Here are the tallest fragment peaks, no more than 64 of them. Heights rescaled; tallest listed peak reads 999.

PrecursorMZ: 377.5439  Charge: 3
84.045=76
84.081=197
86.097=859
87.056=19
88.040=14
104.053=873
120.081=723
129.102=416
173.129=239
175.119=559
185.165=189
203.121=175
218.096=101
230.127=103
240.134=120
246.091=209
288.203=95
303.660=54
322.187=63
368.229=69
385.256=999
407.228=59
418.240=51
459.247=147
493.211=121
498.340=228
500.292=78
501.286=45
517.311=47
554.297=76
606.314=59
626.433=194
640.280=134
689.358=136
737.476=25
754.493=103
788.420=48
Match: MNMQKLPLR
Reliability: confident, 99%
Mods: none; Precursor mass error: -0.1 ppm; Species: Mus musculus; Order not fixed by the main ion series: none
Fragment assignments:
m/z 84.045: imm. Q-NH3
m/z 84.081: imm. K-NH3
m/z 86.097: imm. L/I
m/z 87.056: imm. N
m/z 104.053: imm. M
m/z 175.119: y1
m/z 218.096: a2
m/z 246.091: b2
m/z 288.203: y2
m/z 368.229: y3-NH3
m/z 385.256: y3
m/z 498.340: y4
m/z 500.292: y8++
m/z 501.286: int MQKL
m/z 626.433: y5
m/z 754.493: y6

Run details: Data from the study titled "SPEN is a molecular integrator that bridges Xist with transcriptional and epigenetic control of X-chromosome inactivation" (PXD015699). Taxonomy: Mus musculus. Sample conditions: material: nuclear extract; extract: GFP-trap immunoprecipitate. Cleavage enzyme: trypsin. MS instrument: Q Exactive HF-X | fragmentation: HCD.